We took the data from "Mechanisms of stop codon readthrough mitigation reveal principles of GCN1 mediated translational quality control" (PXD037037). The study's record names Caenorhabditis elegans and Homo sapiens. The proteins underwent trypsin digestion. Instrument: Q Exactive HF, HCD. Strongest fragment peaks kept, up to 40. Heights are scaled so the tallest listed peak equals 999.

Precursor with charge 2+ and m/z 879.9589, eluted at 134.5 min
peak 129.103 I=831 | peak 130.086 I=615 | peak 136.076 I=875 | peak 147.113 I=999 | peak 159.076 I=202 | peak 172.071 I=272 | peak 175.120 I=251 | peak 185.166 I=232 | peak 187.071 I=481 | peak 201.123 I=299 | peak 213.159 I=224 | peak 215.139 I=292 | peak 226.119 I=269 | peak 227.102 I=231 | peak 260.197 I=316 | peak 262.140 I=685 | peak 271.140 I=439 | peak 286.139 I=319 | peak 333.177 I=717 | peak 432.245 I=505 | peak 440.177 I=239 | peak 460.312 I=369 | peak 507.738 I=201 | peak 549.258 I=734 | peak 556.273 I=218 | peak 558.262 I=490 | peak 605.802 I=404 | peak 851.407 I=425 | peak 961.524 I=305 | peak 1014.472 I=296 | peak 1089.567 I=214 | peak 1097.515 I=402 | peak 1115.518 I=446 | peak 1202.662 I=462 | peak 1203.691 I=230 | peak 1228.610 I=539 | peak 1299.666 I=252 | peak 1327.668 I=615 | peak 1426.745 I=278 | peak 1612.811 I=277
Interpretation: unidentified
Precursor neutral mass: 1757.903 Da